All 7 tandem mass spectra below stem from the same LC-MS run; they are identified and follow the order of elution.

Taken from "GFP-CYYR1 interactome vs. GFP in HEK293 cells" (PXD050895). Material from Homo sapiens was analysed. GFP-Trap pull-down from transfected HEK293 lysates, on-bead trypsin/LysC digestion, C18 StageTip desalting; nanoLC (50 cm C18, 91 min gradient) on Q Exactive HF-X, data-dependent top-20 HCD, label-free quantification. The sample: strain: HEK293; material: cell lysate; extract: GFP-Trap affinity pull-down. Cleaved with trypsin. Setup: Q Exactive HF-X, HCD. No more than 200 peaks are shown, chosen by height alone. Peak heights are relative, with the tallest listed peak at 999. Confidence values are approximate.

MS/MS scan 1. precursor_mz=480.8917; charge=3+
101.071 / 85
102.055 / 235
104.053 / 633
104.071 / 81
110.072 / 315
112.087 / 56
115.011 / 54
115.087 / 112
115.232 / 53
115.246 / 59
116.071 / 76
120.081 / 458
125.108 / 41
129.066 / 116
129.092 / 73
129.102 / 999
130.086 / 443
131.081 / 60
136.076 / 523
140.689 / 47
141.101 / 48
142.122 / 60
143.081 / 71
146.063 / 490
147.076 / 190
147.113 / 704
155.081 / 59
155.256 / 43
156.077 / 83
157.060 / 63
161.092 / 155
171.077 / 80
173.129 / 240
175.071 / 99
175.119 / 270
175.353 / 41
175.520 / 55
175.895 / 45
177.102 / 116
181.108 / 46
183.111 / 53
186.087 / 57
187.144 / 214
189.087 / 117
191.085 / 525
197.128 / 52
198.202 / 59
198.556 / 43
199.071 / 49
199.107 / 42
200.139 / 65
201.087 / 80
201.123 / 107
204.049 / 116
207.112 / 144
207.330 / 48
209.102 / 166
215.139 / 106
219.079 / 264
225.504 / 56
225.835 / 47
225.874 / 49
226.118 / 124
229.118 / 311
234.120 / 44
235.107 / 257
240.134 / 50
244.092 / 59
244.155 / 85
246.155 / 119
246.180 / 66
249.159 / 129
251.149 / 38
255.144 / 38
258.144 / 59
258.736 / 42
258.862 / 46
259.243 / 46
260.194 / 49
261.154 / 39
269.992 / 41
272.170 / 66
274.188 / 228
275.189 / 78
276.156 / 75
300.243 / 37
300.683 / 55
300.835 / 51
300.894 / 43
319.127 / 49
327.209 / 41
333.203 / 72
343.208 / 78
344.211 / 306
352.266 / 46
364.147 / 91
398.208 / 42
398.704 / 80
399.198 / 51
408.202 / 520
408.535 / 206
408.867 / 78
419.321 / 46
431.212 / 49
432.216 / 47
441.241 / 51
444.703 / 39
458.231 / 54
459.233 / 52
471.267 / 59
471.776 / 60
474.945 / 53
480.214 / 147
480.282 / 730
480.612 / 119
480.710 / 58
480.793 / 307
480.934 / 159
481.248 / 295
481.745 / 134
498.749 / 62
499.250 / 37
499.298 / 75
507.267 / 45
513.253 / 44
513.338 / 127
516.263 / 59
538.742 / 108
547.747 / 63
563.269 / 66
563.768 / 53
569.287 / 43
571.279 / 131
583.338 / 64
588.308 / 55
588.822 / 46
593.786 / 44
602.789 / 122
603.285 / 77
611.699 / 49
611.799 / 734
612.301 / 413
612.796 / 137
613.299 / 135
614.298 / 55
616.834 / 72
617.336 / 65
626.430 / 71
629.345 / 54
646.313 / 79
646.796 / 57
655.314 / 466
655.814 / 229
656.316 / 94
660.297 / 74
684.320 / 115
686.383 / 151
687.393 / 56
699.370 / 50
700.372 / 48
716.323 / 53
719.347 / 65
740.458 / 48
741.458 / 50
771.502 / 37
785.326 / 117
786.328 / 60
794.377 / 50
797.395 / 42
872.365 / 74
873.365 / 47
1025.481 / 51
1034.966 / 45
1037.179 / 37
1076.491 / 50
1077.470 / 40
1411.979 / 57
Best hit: MSPEDRAKCFEK
ID confidence: 99%
PTMs: none
Share of listed intensity explained: 36%
Protein's organism: Homo sapiens
Identified fragments:
ion	m/z
y1	147.113
y2	276.156
y7++	441.241
y8++	498.749
y9++	563.269
y10++	611.799
y10+++	408.202
y11++	655.314
b2	219.079
y1-H2O	129.102
y1-NH3	130.086
y2-H2O	258.144
y10-H2O++	602.789
y11-H2O++	646.313
y11-NH3++	646.796
a2	191.085
internal DRAK	471.267
immonium E	102.055
immonium M	104.053
immonium R-NH3	112.087
immonium F	120.081
y10+++ 13C	408.535
y10+++ 13C2	408.867
y8++ 13C	499.250
y9++ 13C	563.768
y10-H2O++ 13C	603.285
y10++ 13C	612.301
y11++ 13C	655.814
y11++ 13C2	656.316

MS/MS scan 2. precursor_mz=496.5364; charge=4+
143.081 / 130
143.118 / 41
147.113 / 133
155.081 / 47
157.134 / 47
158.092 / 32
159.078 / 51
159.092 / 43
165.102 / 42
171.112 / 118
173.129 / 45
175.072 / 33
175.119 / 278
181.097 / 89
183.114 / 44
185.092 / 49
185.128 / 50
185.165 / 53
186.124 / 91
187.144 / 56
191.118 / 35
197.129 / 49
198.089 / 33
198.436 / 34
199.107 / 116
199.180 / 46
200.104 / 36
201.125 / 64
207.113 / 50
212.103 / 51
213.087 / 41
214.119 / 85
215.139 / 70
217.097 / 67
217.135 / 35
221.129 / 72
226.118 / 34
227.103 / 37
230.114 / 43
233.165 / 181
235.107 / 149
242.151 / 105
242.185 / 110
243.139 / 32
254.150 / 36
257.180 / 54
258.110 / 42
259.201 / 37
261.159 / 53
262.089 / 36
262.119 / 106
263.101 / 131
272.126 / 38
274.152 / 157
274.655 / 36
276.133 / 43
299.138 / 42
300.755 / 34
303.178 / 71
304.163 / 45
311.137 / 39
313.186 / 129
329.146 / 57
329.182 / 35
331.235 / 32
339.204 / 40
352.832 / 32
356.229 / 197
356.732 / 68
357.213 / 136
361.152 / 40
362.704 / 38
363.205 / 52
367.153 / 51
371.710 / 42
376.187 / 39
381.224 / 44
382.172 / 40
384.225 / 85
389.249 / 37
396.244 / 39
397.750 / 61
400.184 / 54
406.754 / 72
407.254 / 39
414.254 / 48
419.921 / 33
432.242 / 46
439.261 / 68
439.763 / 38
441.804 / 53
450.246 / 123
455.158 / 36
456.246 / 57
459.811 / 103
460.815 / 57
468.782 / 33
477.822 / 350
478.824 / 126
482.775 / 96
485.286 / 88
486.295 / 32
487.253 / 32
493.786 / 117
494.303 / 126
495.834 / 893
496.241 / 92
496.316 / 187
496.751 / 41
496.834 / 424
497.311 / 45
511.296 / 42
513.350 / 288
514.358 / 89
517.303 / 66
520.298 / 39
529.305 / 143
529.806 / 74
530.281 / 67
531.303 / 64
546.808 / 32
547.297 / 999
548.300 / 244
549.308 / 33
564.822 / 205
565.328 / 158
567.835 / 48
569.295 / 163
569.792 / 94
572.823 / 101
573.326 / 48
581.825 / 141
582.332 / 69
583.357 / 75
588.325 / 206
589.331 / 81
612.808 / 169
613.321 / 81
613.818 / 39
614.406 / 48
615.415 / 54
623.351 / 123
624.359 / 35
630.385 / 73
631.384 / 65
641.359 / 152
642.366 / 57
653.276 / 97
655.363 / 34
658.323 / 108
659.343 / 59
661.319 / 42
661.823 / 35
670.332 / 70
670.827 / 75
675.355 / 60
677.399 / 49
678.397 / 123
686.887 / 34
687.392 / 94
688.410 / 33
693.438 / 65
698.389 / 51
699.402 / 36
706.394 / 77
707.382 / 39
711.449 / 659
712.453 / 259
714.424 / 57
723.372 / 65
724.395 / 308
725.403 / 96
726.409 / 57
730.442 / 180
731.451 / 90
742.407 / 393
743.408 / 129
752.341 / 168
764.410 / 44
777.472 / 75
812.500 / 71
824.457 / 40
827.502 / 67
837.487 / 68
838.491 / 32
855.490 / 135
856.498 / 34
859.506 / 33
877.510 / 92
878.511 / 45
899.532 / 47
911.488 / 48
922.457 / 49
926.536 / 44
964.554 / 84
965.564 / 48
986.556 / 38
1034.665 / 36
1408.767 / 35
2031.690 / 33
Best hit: ELRIETIAASSTPTPIRK
ID confidence: 99%
PTMs: none
Share of listed intensity explained: 29%
Protein's organism: Homo sapiens
Identified fragments:
ion	m/z
y1	147.113
y4	513.350
y4++	257.180
y5	614.406
y6	711.449
y6++	356.229
y7	812.500
y7++	406.754
y8	899.532
y9	986.556
y9++	493.786
y10++	529.305
y11++	564.822
b5	641.359
b6	742.407
b6++	371.710
b7	855.490
b8	926.536
y6-H2O	693.438
y7-H2O++	397.750
y10-H2O++	520.298
b3-H2O	381.224
b3-H2O++	191.118
b4-H2O	494.303
b5-H2O	623.351
b6-H2O	724.395
b6-H2O++	362.704
b7-H2O	837.487
a2	215.139
a7	827.502
internal AAS-H2O	212.103
internal AAS	230.114
internal TIAA	357.213
y6++ 13C	356.732
y7++ 13C	407.254
y4 13C	514.358
y10++ 13C	529.806
y11++ 13C	565.328
b5-H2O 13C	624.359
b5 13C	642.366
y6 13C	712.453
b6-H2O 13C	725.403
b6-H2O 13C2	726.409
b6 13C	743.408
b7-H2O 13C	838.491
b7 13C	856.498
Probably co-isolated: FDSPESHVGVAWR [z=3] - y1 175.119, b2 263.101, y4 531.303, y5 588.325, y6 687.392, y7 824.457, y8 911.488

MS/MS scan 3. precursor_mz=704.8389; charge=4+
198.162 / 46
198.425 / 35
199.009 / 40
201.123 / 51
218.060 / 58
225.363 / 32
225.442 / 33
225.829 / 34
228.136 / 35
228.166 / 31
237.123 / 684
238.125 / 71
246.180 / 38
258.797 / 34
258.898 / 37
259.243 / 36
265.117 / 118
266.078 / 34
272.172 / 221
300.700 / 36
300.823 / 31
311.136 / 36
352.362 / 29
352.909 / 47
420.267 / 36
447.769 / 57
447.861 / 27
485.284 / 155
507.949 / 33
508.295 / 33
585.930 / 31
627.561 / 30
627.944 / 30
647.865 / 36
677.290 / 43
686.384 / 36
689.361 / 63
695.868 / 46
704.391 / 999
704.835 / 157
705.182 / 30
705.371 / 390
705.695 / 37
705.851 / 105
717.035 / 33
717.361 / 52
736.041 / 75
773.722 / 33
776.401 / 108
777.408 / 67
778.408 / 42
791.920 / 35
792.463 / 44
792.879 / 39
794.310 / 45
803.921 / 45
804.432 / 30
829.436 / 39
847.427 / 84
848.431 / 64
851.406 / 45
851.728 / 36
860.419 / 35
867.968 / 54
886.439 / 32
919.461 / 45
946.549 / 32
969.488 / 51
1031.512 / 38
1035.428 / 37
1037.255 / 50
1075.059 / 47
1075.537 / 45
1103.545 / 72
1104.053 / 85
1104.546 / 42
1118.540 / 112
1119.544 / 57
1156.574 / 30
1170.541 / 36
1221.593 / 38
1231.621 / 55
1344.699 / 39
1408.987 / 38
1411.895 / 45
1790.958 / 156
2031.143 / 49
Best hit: TYGGCEGPDAMYVKLISSDGHEFIVK
ID confidence: 90%
PTMs: none
Share of listed intensity explained: 30%
Protein's organism: Homo sapiens
Identified fragments:
ion	m/z
y2	246.180
y9	1031.512
y10	1118.540
y11	1231.621
y12	1344.699
y15++	867.968
y19++	1075.059
y19+++	717.035
y20++	1103.545
y20+++	736.041
y24+++	851.406
b2	265.117
a2	237.123
precursor++++	704.835
internal GGC	218.060
internal PDAMYV	677.290
a2 13C	238.125
y20++ 13C	1104.053
y20++ 13C2	1104.546
y10 13C	1119.544

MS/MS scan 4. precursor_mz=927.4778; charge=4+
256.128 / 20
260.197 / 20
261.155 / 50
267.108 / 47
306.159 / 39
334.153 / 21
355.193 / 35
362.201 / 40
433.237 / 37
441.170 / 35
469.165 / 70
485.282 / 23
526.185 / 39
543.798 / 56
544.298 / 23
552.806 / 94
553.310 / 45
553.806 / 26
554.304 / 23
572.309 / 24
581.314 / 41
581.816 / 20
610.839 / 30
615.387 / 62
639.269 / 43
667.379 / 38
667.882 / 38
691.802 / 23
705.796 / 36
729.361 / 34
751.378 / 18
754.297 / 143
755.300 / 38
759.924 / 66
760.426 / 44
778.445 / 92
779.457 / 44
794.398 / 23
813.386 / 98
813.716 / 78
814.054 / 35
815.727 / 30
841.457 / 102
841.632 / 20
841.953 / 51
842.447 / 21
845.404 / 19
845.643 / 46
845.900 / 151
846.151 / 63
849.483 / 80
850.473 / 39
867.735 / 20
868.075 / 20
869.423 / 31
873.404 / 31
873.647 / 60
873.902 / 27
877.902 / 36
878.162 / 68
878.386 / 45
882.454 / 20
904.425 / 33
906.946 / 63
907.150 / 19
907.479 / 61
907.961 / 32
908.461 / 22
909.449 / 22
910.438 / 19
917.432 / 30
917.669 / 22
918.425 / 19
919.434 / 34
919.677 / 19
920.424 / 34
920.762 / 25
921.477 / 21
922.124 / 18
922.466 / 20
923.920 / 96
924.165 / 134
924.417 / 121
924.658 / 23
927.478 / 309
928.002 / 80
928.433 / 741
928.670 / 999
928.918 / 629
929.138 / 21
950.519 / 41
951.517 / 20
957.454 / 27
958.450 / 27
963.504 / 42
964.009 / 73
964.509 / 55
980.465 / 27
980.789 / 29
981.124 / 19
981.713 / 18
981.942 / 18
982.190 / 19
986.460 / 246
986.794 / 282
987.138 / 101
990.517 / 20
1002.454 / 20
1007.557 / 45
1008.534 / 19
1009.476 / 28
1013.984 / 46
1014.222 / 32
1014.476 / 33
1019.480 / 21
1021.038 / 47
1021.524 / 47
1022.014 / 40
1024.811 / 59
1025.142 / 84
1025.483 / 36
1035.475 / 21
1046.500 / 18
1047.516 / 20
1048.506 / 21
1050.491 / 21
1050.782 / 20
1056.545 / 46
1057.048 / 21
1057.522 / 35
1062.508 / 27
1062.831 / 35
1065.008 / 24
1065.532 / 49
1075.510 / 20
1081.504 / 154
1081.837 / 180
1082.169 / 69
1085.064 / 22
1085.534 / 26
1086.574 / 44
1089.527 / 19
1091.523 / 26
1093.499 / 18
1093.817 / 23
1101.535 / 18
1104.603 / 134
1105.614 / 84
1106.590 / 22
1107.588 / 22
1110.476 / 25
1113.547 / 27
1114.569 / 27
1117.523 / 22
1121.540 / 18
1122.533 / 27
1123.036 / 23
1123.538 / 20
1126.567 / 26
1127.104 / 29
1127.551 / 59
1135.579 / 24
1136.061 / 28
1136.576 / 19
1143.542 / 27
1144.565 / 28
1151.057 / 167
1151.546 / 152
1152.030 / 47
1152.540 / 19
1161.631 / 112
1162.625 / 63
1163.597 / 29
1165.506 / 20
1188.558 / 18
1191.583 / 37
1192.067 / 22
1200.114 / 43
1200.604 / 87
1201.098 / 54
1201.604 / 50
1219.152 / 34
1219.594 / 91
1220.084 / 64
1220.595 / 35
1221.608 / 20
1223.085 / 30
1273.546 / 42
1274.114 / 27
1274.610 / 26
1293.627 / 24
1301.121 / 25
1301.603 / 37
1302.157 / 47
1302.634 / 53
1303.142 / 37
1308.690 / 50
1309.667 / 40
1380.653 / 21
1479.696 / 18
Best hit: KAPSRINNPELLGQYMIDAGTEFGPGTAYGNALIK
ID confidence: 90%
PTMs: none
Share of listed intensity explained: 21%
Protein's organism: Homo sapiens
Identified fragments:
ion	m/z
y2	260.197
y6	615.387
y7	778.445
y8	849.483
y9	950.519
y10	1007.557
y11	1104.603
y11++	552.806
y12	1161.631
y12++	581.314
y13	1308.690
b11++	610.839
b12++	667.379
b14++	759.924
b15++	841.457
b17++	963.504
b18++	1021.038
b19++	1056.545
b20++	1085.064
b21++	1135.579
b22++	1200.114
b24++	1302.157
y10-NH3	990.517
y11-H2O	1086.574
y11-H2O++	543.798
y12-H2O++	572.309
b21-H2O++	1126.567
b22-NH3++	1191.583
b24-NH3++	1293.627
precursor++++	927.478
internal APS	256.128
y11-H2O++ 13C	544.298
y11++ 13C	553.310
y12++ 13C	581.816
b12++ 13C	667.882
b14++ 13C	760.426
b15++ 13C	841.953
b15++ 13C2	842.447
y9 13C	951.517
b17++ 13C	964.009
b17++ 13C2	964.509
b19++ 13C	1057.048
y11 13C	1105.614
y12 13C	1162.625

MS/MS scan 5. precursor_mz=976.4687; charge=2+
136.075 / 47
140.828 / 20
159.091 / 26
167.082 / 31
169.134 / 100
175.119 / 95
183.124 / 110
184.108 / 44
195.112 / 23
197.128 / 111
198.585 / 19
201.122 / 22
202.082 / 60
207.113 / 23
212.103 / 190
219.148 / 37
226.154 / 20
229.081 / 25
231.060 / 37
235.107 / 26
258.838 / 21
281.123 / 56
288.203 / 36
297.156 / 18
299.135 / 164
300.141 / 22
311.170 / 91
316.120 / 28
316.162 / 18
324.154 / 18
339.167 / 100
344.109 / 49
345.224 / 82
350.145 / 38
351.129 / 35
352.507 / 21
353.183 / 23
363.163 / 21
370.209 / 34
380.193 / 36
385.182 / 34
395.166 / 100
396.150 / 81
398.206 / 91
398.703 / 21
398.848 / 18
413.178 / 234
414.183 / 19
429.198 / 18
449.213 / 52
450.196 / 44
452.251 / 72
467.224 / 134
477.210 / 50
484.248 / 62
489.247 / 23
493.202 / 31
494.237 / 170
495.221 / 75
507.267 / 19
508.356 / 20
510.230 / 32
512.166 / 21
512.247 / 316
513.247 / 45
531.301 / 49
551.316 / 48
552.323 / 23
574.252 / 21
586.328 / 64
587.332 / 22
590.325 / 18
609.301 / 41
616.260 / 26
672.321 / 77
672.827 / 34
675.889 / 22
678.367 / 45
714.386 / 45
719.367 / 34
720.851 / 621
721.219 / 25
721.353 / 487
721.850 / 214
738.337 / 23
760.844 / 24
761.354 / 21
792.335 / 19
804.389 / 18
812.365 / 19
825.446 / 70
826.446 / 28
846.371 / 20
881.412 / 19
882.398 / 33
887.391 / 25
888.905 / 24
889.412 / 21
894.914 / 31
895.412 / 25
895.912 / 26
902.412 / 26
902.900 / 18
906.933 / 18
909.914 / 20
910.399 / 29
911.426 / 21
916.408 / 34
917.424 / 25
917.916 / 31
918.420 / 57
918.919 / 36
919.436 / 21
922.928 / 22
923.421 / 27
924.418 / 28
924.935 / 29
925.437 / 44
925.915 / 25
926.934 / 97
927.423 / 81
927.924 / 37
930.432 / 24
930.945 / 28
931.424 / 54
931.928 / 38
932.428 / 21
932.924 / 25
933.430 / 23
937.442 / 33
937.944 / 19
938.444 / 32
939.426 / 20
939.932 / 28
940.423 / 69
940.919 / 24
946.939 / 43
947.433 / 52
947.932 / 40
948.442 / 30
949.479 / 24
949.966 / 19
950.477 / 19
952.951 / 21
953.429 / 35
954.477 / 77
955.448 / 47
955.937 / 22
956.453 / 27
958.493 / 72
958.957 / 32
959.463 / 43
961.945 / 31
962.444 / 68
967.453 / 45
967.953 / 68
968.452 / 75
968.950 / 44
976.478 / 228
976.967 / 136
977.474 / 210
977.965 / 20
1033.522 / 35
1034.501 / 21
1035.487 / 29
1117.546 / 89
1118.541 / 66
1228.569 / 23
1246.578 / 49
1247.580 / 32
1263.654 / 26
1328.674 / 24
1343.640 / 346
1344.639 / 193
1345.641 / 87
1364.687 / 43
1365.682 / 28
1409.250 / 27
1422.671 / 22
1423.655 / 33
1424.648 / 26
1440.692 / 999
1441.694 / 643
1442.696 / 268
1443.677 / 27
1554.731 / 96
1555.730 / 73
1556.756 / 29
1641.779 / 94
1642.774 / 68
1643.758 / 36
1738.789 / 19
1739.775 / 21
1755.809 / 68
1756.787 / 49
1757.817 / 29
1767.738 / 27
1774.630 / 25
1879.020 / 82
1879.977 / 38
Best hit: VPNSNPPEYEFFWGLR
ID confidence: 99%
PTMs: none
Share of listed intensity explained: 62%
Protein's organism: Homo sapiens
Identified fragments:
ion	m/z
y1	175.119
y2	288.203
y3	345.224
y4	531.301
y5	678.367
y6	825.446
y7	954.477
y8	1117.546
y9	1246.578
y10	1343.640
y10++	672.321
y11	1440.692
y11++	720.851
y12	1554.731
y13	1641.779
y14	1755.809
y15++	926.934
b2	197.128
b3	311.170
b4	398.206
b5	512.247
b6	609.301
y7-NH3	937.442
y9-H2O	1228.569
y11-H2O	1422.671
y11-NH3	1423.655
y14-NH3	1738.789
y15-H2O++	917.916
y15-NH3++	918.420
b4-H2O	380.193
b5-H2O	494.237
b5-NH3	495.221
a2	169.134
a4	370.209
a5	484.248
precursor-H2O++	967.453
precursor-NH3++	967.953
internal PN-CO	184.108
internal PP	195.112
internal NS	202.082
internal PN	212.103
internal PNS-H2O	281.123
internal PNS	299.135
internal PPE	324.154
internal PNSN	413.178
internal PNSNP	510.230
internal PPEYE	616.260
immonium Y	136.075
immonium W	159.091
internal PNS 13C	300.141
internal PNSN 13C	414.183
b5 13C	513.247
y10++ 13C	672.827
y11++ 13C	721.353
y11++ 13C2	721.850
y6 13C	826.446
y15-NH3++ 13C	918.919
y7-NH3 13C	938.444
precursor-NH3++ 13C	968.452
precursor-NH3++ 13C2	968.950
y8 13C	1118.541
y9 13C	1247.580
y10 13C	1344.639
y10 13C2	1345.641
y11-NH3 13C	1424.648
y11 13C	1441.694
y11 13C2	1442.696
y12 13C	1555.730
y13 13C	1642.774

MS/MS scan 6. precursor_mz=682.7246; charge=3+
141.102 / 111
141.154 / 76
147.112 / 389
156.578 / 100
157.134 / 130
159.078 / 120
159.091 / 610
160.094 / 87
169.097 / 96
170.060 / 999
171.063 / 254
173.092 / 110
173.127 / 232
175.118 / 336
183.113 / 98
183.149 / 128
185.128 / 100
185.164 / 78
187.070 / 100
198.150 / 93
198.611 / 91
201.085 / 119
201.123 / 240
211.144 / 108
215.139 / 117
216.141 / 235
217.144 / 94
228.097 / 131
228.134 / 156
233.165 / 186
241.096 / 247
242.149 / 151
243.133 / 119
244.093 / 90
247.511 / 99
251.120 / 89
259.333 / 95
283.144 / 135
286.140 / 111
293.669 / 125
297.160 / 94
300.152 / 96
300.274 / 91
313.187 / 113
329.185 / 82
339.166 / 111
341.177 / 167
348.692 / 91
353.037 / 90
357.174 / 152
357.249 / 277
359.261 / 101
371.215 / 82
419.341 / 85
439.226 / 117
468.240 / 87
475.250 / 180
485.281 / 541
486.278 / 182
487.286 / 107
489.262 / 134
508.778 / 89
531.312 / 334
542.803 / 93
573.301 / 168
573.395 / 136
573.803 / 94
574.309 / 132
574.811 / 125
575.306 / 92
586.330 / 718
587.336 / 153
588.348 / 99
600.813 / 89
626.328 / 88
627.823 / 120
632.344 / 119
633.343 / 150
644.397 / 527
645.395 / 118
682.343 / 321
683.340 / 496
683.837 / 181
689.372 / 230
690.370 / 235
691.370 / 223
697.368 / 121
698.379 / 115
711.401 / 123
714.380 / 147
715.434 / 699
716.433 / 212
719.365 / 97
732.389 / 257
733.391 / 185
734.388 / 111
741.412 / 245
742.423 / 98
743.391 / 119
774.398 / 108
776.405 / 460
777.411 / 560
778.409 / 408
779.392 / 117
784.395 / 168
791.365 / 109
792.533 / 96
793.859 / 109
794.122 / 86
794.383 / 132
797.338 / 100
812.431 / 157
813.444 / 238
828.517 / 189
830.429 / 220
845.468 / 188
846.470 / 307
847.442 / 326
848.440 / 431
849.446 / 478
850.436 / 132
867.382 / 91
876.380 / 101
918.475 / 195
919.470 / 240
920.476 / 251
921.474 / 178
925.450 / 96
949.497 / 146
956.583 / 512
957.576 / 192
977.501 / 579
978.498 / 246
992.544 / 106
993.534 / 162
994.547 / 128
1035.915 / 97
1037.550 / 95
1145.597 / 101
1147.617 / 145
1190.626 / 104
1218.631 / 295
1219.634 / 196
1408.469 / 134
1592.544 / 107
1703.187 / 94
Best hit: AETARLTSFIGAIAIGDLVK
ID confidence: 99%
PTMs: none
Share of listed intensity explained: 22%
Protein's organism: Homo sapiens
Identified fragments:
ion	m/z
y1	147.112
y3	359.261
y5	531.312
y6	644.397
y7	715.434
y8	828.517
y10	956.583
b2	201.085
b7	743.391
b8	830.429
b9	977.501
b9++	489.262
b11	1147.617
b12	1218.631
b8-H2O	812.431
b12-H2O++	600.813
a2	173.092
internal IGA	242.149
internal IGD	286.140
internal GAIA	313.187
internal AIGD	357.174
y6 13C	645.395
y7 13C	716.433
b9 13C	978.498
b12 13C	1219.634

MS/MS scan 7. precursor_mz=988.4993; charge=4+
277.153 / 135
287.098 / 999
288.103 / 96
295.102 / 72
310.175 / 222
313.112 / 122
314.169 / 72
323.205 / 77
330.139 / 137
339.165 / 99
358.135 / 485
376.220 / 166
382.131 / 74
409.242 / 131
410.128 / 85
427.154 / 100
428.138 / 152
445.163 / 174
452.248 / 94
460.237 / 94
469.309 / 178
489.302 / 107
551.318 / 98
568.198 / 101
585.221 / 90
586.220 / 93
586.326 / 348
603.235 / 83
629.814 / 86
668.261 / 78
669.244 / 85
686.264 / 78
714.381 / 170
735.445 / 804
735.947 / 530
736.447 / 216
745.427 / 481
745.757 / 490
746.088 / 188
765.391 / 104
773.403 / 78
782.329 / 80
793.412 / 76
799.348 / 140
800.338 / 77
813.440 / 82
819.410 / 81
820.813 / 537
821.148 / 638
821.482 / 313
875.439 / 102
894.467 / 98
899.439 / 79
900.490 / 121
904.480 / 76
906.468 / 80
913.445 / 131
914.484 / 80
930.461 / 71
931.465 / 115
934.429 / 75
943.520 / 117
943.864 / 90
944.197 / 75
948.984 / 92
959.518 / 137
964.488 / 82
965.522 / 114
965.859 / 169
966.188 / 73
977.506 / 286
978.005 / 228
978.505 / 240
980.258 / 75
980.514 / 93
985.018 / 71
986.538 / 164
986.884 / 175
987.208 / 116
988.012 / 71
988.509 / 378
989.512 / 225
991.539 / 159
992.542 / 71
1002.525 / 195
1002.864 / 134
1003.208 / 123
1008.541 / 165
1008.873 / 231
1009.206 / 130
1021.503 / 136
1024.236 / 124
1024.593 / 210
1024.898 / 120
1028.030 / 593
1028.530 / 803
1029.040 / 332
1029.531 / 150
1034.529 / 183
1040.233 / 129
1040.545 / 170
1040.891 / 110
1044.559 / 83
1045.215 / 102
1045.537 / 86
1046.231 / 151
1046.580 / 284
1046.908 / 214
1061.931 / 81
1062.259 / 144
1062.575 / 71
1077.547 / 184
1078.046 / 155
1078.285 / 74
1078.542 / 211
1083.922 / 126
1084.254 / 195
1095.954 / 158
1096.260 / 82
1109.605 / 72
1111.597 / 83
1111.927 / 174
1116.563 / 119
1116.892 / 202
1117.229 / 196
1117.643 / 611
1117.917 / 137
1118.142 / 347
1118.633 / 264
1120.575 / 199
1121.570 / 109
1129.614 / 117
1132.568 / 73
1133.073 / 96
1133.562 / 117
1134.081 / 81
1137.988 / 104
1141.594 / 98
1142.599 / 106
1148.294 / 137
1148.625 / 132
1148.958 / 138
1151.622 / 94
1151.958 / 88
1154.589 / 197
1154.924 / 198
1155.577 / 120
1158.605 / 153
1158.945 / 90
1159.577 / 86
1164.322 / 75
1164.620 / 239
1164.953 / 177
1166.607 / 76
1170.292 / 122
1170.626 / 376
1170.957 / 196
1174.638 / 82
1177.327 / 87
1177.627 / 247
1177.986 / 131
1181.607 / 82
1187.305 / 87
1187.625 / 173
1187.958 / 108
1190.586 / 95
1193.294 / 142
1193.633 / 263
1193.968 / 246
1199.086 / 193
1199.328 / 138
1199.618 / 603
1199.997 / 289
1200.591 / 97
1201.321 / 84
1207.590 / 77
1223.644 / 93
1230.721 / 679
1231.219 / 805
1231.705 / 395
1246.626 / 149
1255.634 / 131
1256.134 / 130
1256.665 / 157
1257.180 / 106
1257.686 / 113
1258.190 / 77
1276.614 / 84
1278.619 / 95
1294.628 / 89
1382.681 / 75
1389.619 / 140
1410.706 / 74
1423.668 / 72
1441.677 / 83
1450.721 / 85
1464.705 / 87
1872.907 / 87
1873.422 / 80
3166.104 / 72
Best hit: LVEWHQLDVSSFLDQVTGFLGEHGQLDGLSSSPPKK
ID confidence: 90%
PTMs: none
Share of listed intensity explained: 17%
Protein's organism: Homo sapiens
Identified fragments:
ion	m/z
y4	469.309
y9	900.490
y12	1256.665
y17++	875.439
y19++	977.506
y21++	1077.547
y22++	1141.594
y23++	1199.086
y24++	1255.634
b7	906.468
b8	1021.503
b9	1120.575
b10	1207.590
b11	1294.628
b12	1441.677
b15++	899.439
b16++	948.984
b18++	1028.030
b31+++	1132.568
y11-NH3	1111.597
y24-H2O++	1246.626
b10-NH3	1190.586
b11-H2O	1276.614
b12-H2O	1423.668
y19++ 13C	978.005
y19++ 13C2	978.505
b18++ 13C	1028.530
b18++ 13C2	1029.040
y21++ 13C	1078.046
y21++ 13C2	1078.542
b9 13C	1121.570
y24++ 13C	1256.134